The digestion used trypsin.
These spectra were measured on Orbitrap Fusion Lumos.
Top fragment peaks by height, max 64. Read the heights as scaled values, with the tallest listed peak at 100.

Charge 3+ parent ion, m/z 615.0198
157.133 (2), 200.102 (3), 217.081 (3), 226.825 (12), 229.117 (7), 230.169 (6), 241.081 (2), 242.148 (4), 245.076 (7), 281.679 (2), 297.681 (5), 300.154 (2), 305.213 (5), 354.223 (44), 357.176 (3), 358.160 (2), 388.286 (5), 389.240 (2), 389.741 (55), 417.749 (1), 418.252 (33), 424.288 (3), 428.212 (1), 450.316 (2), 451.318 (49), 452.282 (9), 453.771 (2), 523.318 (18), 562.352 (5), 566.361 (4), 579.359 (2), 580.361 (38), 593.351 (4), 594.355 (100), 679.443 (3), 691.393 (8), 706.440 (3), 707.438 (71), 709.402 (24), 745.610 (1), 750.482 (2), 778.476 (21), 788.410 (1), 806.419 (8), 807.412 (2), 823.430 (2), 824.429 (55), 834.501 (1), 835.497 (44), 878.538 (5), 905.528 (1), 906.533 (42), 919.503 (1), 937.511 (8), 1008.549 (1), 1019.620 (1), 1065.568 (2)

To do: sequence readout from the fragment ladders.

The neutral mass of the precursor (m/z 615.0198, 3+) is 1842.038 Da.

y ladder, starting at 19.018 for water plus a proton, read from the C-terminus:
y1 451.318: +432.300 = K(+304.21)
y2 580.361: +129.043 = E
y3 709.402: +129.041 = E
y4 824.429: +115.027 = D
y5 937.511: +113.082 = L/I
y6 1008.549: +71.038 = A
y7 1065.568: +57.019 = G
The whole peptide (MH+) lies 777.48 above the last y ion, matching a gap (residues unknown)

b series, N-terminal residue first, counted from a proton (1.007):
b1 452.282: +451.275 = F with the terminal +304.21
b2 523.318: +71.036 = A
b3 594.355: +71.037 = A
b4 707.438: +113.083 = L/I
b5 778.476: +71.038 = A
b6 835.497: +57.021 = G
b7 906.533: +71.036 = A
b8 1019.620: +113.087 = L/I

The match is the peptide (tmtpro)-FAALAGAIDEEK(tmtpro). Its calculated mass is 1842.038 Da. The mass differences alone cannot distinguish L from I.

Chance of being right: 0.99
Ion assignments:
451.318,y1
580.361,y2
709.402,y3
824.429,y4
937.511,y5
1008.549,y6
1065.568,y7
452.282,b1
523.318,b2
594.355,b3
707.438,b4
778.476,b5
835.497,b6
906.533,b7
1019.620,b8
562.352,y2-H2O
281.679,y2-H2O++
691.393,y3-H2O
806.419,y4-H2O
919.503,y5-H2O
424.288,a1
566.361,a3
679.443,a4
750.482,a5
878.538,a7
200.102,int(AGA)
217.081,int(DE-CO)
229.117,int(ID)
242.148,int(LAG)
245.076,int(DE)
300.154,int(AID)
357.176,int(GAID)
358.160,int(IDE)
305.213,whole tag